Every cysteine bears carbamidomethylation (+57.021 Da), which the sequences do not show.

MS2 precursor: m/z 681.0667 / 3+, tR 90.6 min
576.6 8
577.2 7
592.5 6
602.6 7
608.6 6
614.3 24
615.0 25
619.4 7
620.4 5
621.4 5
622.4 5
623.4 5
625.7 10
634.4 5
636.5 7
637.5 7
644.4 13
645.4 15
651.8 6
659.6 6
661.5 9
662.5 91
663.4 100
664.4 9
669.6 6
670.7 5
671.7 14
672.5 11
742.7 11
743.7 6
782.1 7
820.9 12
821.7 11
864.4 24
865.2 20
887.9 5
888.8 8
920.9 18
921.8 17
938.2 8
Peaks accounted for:
y6 or y12^2+	614.3
y7 or y14^2+	742.7
y16^2+	820.9
y17^2+	864.4
Top candidate: SLLSGVEKLSN[Deamidated]AVKVTLGPK - tentative
Neutral mass: 2040.178 Da

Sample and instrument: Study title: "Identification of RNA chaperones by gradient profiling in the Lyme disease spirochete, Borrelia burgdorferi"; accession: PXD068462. Species of origin: Borreliella burgdorferi. Conditions of this sample: run type: fraction series; strain: B31-5A4; material: cell lysate; medium: BSK-II medium; extract: glycerol gradient 10-40% fraction; fraction: fraction 7. Digestion enzyme: trypsin. MS instrument: LTQ Orbitrap Velos | fragmentation: CID. Fragment masses are of low resolution, good to about 0.5 m/z.